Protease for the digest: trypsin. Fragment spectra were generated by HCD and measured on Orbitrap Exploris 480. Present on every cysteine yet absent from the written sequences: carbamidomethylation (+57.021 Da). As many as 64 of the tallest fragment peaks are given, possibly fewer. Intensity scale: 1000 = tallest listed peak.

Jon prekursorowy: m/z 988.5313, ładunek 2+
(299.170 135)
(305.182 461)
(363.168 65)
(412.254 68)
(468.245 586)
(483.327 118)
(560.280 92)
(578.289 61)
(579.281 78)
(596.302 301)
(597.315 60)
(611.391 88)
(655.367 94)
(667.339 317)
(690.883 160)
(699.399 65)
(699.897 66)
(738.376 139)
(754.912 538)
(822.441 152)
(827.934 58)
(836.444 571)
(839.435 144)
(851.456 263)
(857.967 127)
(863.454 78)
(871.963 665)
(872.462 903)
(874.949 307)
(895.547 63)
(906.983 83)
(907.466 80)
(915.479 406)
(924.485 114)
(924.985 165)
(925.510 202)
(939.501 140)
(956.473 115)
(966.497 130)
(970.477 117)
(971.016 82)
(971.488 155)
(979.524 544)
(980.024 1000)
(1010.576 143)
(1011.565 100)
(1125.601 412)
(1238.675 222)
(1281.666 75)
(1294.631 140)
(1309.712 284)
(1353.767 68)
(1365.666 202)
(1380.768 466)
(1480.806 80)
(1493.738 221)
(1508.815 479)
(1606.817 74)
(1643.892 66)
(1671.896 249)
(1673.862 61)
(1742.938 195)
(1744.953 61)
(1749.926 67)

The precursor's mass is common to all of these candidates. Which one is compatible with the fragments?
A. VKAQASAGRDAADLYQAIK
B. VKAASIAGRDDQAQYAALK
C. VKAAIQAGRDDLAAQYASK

The answer is C, VKAAIQAGRDDLAAQYASK. Matched b and y ion counts: 3 for A, 4 for B and 30 for C.

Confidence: 0.99
Interpreted peaks:
980.024 prec-NH3^2
872.462 b17^2 13C
871.963 b17^2
468.245 y4
836.444 b16^2
979.524 prec-H2O^2
754.912 b15^2
1508.815 b15
1380.768 b14
305.182 y3
1125.601 b11
915.479 b18^2
667.339 y6
874.949 y17^2
596.302 y5
1309.712 b13
851.456 y8
1671.896 b16
1238.675 b12
1493.738 y14
1365.666 y13
1742.938 b17
690.883 b14^2
839.435 y16^2
1010.576 b10
1294.631 y12
738.376 y7
966.497 y9
483.327 b5
655.367 b13^2
611.391 b6
579.281 y5-NH3
863.454 b17-NH3^2
1606.817 y15
1643.892 a16
363.168 int AQY
895.547 b9
578.289 y5-H2O
827.934 b16-NH3^2